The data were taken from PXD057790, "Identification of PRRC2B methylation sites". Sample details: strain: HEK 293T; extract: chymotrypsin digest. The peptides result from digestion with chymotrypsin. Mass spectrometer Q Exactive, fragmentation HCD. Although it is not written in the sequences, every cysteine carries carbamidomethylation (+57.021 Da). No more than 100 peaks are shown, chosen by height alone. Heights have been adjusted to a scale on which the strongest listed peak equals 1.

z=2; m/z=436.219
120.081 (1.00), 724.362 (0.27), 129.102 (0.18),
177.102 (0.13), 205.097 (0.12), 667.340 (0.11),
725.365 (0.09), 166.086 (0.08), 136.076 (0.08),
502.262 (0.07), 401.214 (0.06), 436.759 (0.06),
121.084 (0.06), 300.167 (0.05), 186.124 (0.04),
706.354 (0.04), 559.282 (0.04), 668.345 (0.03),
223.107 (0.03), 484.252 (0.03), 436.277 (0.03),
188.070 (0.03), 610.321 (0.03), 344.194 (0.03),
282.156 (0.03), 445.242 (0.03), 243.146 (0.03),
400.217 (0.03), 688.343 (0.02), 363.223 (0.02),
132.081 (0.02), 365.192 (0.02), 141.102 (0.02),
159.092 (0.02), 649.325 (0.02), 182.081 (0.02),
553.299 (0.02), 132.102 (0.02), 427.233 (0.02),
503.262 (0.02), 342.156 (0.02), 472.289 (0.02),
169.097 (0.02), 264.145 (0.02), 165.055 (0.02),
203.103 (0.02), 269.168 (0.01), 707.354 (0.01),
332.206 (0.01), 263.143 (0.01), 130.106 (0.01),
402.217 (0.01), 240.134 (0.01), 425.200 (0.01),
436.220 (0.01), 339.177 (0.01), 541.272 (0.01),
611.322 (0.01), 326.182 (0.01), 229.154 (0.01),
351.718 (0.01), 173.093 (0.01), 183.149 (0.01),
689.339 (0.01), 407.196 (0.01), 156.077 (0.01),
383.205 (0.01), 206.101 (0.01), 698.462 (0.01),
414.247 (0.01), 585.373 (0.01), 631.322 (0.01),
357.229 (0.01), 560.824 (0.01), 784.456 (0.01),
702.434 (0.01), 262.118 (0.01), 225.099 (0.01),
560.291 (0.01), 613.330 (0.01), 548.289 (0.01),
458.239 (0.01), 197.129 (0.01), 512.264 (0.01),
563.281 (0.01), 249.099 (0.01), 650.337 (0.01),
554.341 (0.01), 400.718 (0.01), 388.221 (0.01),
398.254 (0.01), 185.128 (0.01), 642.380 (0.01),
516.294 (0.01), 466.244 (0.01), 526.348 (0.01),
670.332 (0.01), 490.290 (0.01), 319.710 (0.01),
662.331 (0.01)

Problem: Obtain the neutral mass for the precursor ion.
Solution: Neutral mass: 870.423 Da; formula: (m/z − 1.00728) × 2.

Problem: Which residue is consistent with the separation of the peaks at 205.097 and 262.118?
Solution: Measured gap 57.021 versus residue mass 57.021: a match to glycine (G).

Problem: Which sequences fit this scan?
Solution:
  FGGGKTTGF | 99%

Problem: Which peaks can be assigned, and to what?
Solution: 120.081 (Imm-F); 121.084 (Imm-F M+1); 166.086 (y1); 177.102 (a2); 186.124 (int(GK)); 203.103 (int(TT)); 205.097 (b2); 206.101 (b2 M+1); 223.107 (y2); 243.146 (int(GGK)); 262.118 (b3); 300.167 (int(GGGK)); 344.194 (int(GGKT)); 388.221 (int(GKTT)); 407.196 (y4-H2O); 425.200 (y4); 436.220 (precursor++); 553.299 (y5); 610.321 (y6); 611.322 (y6 M+1); 631.322 (b7-H2O); 649.325 (b7); 667.340 (y7); 668.345 (y7 M+1); 688.343 (b8-H2O); 706.354 (b8); 707.354 (b8 M+1); 724.362 (y8); 725.365 (y8 M+1)